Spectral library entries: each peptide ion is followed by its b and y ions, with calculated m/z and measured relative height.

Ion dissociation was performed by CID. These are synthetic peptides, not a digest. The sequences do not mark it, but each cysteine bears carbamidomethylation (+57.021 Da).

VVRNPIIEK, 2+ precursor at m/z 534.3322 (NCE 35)
199.144 / 2.3 = b_2
235.148 / 0.1 = b_4^2+
276.155 / 24.6 = y_2
283.674 / 5.7 = b_5^2+
300.192 / 0.2 = y_5^2+
340.216 / 4.2 = b_6^2+
355.245 / 7.5 = b_3
357.213 / 0.2 = y_6^2+
389.239 / 28.0 = y_3
396.758 / 3.2 = b_7^2+
435.264 / 3.8 = y_7^2+
461.279 / 3.9 = b_8^2+
469.288 / 15.4 = b_4
484.798 / 3.9 = y_8^2+
502.324 / 3.8 = y_4
566.341 / 2.2 = b_5
599.376 / 7.8 = y_5
679.425 / 62.2 = b_6
713.419 / 6.7 = y_6
792.509 / 100.0 = b_7
869.520 / 4.7 = y_7
921.552 / 59.5 = b_8
968.589 / 0.4 = y_8

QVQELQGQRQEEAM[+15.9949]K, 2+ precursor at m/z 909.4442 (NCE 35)
294.148 / 13.9 = y_2
356.193 / 8.4 = b_3
365.185 / 55.4 = y_3
454.219 / 0.6 = y_7^2+
485.235 / 15.4 = b_4
494.228 / 48.6 = y_4
546.759 / 3.1 = y_9^2+
598.313 / 18.8 = b_10^2+
598.320 / 18.8 = b_5
610.788 / 5.1 = y_10^2+
623.271 / 14.2 = y_5
662.834 / 3.6 = b_11^2+
667.330 / 30.6 = y_11^2+
726.378 / 11.4 = b_6
727.355 / 16.1 = b_12^2+
731.851 / 21.2 = y_12^2+
751.329 / 18.3 = y_6
762.874 / 35.8 = b_13^2+
783.400 / 7.3 = b_7
795.881 / 55.5 = y_13^2+
845.415 / 39.4 = y_14^2+
907.430 / 0.8 = y_7
1035.489 / 10.9 = y_8
1067.559 / 28.7 = b_9
1092.510 / 84.0 = y_9
1195.618 / 22.3 = b_10
1220.569 / 47.4 = y_10
1324.660 / 100.0 = b_11
1333.653 / 39.7 = y_11
1453.703 / 85.6 = b_12
1462.695 / 21.3 = y_12
1524.740 / 56.2 = b_13
1590.754 / 22.9 = y_13
1671.776 / 6.6 = b_14
1689.823 / 0.6 = y_14

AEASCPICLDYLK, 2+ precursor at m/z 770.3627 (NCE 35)
260.197 / 4.5 = y_2
272.124 / 4.2 = b_3
359.156 / 5.7 = b_4
406.205 / 1.4 = y_6^2+
423.260 / 8.7 = y_3
462.747 / 0.3 = y_7^2+
511.273 / 4.7 = y_8^2+
519.187 / 15.3 = b_5
538.287 / 22.3 = y_4
591.288 / 15.4 = y_9^2+
616.240 / 0.9 = b_6
634.804 / 11.0 = y_10^2+
651.371 / 10.9 = y_5
670.323 / 26.8 = y_11^2+
729.324 / 8.5 = b_7
811.402 / 22.8 = y_6
889.354 / 6.0 = b_8
924.486 / 2.3 = y_7
1002.438 / 11.2 = b_9
1021.539 / 100.0 = y_8
1117.465 / 7.7 = b_10
1181.569 / 20.1 = y_9
1268.601 / 13.2 = y_10
1280.529 / 7.9 = b_11
1339.638 / 3.7 = y_11
1393.613 / 6.9 = b_12

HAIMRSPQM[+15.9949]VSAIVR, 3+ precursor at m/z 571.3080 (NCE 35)
175.119 / 2.9 = y_1
209.103 / 12.0 = b_2
227.118 / 1.0 = b_4^2+
273.174 / 0.2 = y_5^2+
274.187 / 1.0 = y_2
305.168 / 2.3 = b_5^2+
322.187 / 3.5 = b_3
348.684 / 1.5 = b_6^2+
387.271 / 1.1 = y_3
396.226 / 0.4 = y_7^2+
397.211 / 1.0 = b_7^2+
453.228 / 1.1 = b_4
458.309 / 1.9 = y_4
460.255 / 1.6 = y_8^2+
461.240 / 3.1 = b_8^2+
508.781 / 2.3 = y_9^2+
534.758 / 5.8 = b_9^2+
545.341 / 4.7 = y_5
552.298 / 5.0 = y_10^2+
584.292 / 2.4 = b_10^2+
609.329 / 1.2 = b_5
627.808 / 1.7 = b_11^2+
630.348 / 2.9 = y_11^2+
644.409 / 2.4 = y_6
663.326 / 5.4 = b_12^2+
695.868 / 23.8 = y_12^2+
696.361 / 23.8 = b_6
719.868 / 2.7 = b_13^2+
752.410 / 100.0 = y_13^2+
769.403 / 5.2 = b_14^2+
787.929 / 56.7 = y_14^2+
791.444 / 4.3 = y_7
793.414 / 2.3 = b_7
919.503 / 0.2 = y_8
921.472 / 0.3 = b_8
1016.556 / 0.6 = y_9
1068.508 / 0.1 = b_9
1103.588 / 0.4 = y_10
1325.645 / 0.1 = b_12

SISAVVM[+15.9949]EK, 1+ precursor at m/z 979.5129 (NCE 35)
276.155 / 0.6 = y_2
288.155 / 0.4 = b_3
359.193 / 50.3 = b_4
423.191 / 79.3 = y_3
458.261 / 100.0 = b_5
522.259 / 87.1 = y_4
557.329 / 40.0 = b_6
621.328 / 28.1 = y_5
692.365 / 27.6 = y_6
704.365 / 11.2 = b_7
779.397 / 74.6 = y_7
833.407 / 23.1 = b_8
892.481 / 2.7 = y_8

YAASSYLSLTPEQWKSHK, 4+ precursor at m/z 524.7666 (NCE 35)
147.113 / 0.1 = y_1
186.106 / 0.1 = y_3^2+
229.131 / 0.2 = y_5^3+
235.108 / 10.4 = b_2
250.153 / 0.1 = y_4^2+
284.172 / 0.5 = y_2
306.145 / 1.9 = b_3
343.193 / 0.2 = y_5^2+
347.182 / 2.5 = y_8^3+
371.204 / 1.0 = y_3
380.865 / 4.8 = y_9^3+
393.177 / 0.6 = b_4
407.222 / 1.2 = y_6^2+
418.559 / 4.9 = y_10^3+
447.570 / 18.7 = y_11^3+
471.743 / 1.7 = y_7^2+
480.209 / 2.2 = b_5
485.265 / 13.1 = y_12^3+
499.299 / 1.6 = y_4
520.270 / 1.3 = y_8^2+
568.630 / 0.7 = y_14^3+
570.793 / 82.7 = y_9^2+
597.641 / 2.1 = y_15^3+
621.320 / 15.1 = y_16^3+
627.336 / 38.5 = y_10^2+
643.272 / 23.7 = b_6
650.651 / 1.8 = b_17^3+
670.852 / 100.0 = y_11^2+
685.378 / 1.1 = y_5
727.394 / 8.6 = y_12^2+
756.356 / 9.4 = b_7
808.925 / 1.1 = y_13^2+
813.437 / 1.3 = y_6
843.388 / 7.4 = b_8
852.441 / 0.4 = y_14^2+
942.479 / 0.2 = y_7
956.472 / 2.2 = b_9
975.473 / 0.1 = b_17^2+
1039.532 / 0.1 = y_8
1057.520 / 0.2 = b_10

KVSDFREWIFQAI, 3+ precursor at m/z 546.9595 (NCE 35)
158.105 / 0.1 = b_3^2+
203.139 / 4.4 = y_2
228.171 / 0.1 = b_2
289.153 / 0.1 = b_5^2+
315.203 / 0.1 = b_3
331.198 / 1.5 = y_3
367.203 / 0.5 = b_6^2+
430.230 / 1.1 = b_4
431.725 / 0.3 = b_7^2+
478.266 / 3.7 = y_4
524.764 / 2.5 = b_8^2+
531.790 / 4.2 = y_8^2+
581.306 / 14.7 = b_9^2+
591.350 / 0.5 = y_5
605.324 / 0.7 = y_9^2+
654.840 / 10.8 = b_10^2+
662.838 / 0.1 = y_10^2+
706.354 / 0.1 = y_11^2+
718.870 / 32.2 = b_11^2+
733.399 / 0.1 = b_6
754.388 / 100.0 = b_12^2+
755.888 / 15.6 = y_12^2+
777.429 / 0.3 = y_6
862.442 / 0.1 = b_7
906.472 / 0.2 = y_7
1209.641 / 0.1 = y_9
1308.674 / 0.1 = b_10

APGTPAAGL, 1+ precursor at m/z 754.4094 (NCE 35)
226.119 / 0.6 = b_3
260.160 / 2.4 = y_3
327.166 / 5.3 = b_4
424.219 / 4.8 = b_5
428.250 / 100.0 = y_5
495.256 / 9.6 = b_6
529.298 / 6.4 = y_6
566.293 / 21.2 = b_7
586.320 / 3.5 = y_7
623.315 / 24.9 = b_8
683.372 / 11.3 = y_8

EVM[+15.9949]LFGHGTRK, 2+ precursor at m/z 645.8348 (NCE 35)
229.118 / 6.7 = b_2
303.214 / 2.0 = y_2
328.185 / 8.1 = y_6^2+
376.154 / 10.0 = b_3
404.262 / 12.1 = y_3
415.697 / 4.2 = b_7^2+
444.208 / 10.4 = b_8^2+
458.262 / 9.5 = y_8^2+
461.283 / 23.0 = y_4
489.238 / 9.0 = b_4
531.779 / 45.6 = y_9^2+
572.782 / 68.1 = b_10^2+
581.313 / 100.0 = y_10^2+
598.342 / 22.5 = y_5
655.363 / 42.7 = y_6
693.328 / 4.7 = b_6
802.432 / 36.3 = y_7
830.387 / 11.5 = b_7
887.408 / 7.3 = b_8
915.516 / 22.9 = y_8
988.456 / 3.9 = b_9
1062.551 / 5.0 = y_9
1144.557 / 13.3 = b_10
1161.620 / 6.0 = y_10

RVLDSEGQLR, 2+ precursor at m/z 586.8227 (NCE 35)
175.119 / 2.9 = y_1
256.177 / 0.7 = b_2
286.164 / 0.1 = b_5^2+
288.203 / 1.1 = y_2
350.685 / 0.1 = b_6^2+
369.261 / 3.0 = b_3
379.196 / 0.7 = b_7^2+
416.262 / 0.7 = y_3
443.225 / 0.3 = b_8^2+
459.238 / 0.3 = y_8^2+
473.283 / 23.6 = y_4
484.288 / 87.0 = b_4
499.767 / 0.7 = b_9^2+
508.772 / 0.4 = y_9^2+
571.320 / 3.8 = b_5
602.326 / 1.9 = y_5
689.358 / 100.0 = y_6
700.362 / 21.2 = b_6
757.384 / 2.8 = b_7
804.385 / 5.3 = y_7
885.442 / 12.5 = b_8
917.469 / 6.1 = y_8
998.527 / 10.2 = b_9
1016.537 / 10.9 = y_9

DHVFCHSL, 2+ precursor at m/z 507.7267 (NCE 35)
219.134 / 9.1 = y_2
250.119 / 0.1 = b_4^2+
253.093 / 70.3 = b_2
330.134 / 0.6 = b_5^2+
332.150 / 0.3 = y_5^2+
352.162 / 47.1 = b_3
356.193 / 10.9 = y_3
381.684 / 0.1 = y_6^2+
398.663 / 25.4 = b_6^2+
442.179 / 75.3 = b_7^2+
450.213 / 46.6 = y_7^2+
499.230 / 100.0 = b_4
516.224 / 7.2 = y_4
659.261 / 6.7 = b_5
663.292 / 61.2 = y_5
762.360 / 63.7 = y_6
796.320 / 14.6 = b_6
883.352 / 1.9 = b_7
899.419 / 0.1 = y_7

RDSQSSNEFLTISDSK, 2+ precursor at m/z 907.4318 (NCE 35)
272.135 / 4.5 = b_2
349.172 / 7.8 = y_3
359.167 / 2.6 = b_3
436.204 / 48.8 = y_4
452.691 / 4.6 = b_8^2+
487.226 / 6.7 = b_4
520.269 / 1.4 = y_9^2+
526.226 / 3.1 = b_9^2+
549.288 / 29.2 = y_5
574.258 / 6.6 = b_5
577.290 / 2.1 = y_10^2+
582.768 / 2.3 = b_10^2+
620.806 / 1.2 = y_11^2+
633.291 / 17.1 = b_11^2+
650.336 / 53.5 = y_6
661.290 / 9.4 = b_6
664.322 / 1.5 = y_12^2+
689.833 / 3.3 = b_12^2+
728.352 / 1.7 = y_13^2+
733.350 / 4.1 = b_13^2+
763.420 / 26.9 = y_7
771.868 / 1.1 = y_14^2+
775.333 / 29.8 = b_7
790.863 / 5.9 = b_14^2+
829.381 / 1.9 = y_15^2+
834.379 / 5.6 = b_15^2+
910.488 / 1.3 = y_8
1039.531 / 5.0 = y_9
1051.444 / 45.5 = b_9
1153.573 / 3.8 = y_10
1164.528 / 89.9 = b_10
1240.606 / 3.5 = y_11
1265.576 / 45.4 = b_11
1327.638 / 4.9 = y_12
1378.660 / 74.5 = b_12
1455.696 / 1.6 = y_13
1465.692 / 17.1 = b_13
1542.728 / 16.0 = y_14
1580.719 / 100.0 = b_14
1657.755 / 2.8 = y_15
1667.751 / 14.5 = b_15